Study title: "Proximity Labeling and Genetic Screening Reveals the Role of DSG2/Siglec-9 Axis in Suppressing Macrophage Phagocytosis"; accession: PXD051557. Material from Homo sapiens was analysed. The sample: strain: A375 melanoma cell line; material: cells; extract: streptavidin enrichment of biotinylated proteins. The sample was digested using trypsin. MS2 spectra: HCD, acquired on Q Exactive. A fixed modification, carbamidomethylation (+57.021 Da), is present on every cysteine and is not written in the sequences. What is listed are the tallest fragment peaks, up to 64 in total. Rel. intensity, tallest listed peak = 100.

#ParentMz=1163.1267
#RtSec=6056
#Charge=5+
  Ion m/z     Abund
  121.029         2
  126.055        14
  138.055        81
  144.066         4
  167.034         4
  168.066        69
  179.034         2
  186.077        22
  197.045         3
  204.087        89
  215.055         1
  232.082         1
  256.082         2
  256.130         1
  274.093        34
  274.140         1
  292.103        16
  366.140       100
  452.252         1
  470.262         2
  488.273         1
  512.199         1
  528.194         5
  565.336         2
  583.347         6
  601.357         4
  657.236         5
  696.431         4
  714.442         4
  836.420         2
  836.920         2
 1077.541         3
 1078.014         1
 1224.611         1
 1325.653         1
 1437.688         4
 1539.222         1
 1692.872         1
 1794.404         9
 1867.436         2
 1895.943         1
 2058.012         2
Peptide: no confident match
Measured neutral mass: 5810.597 Da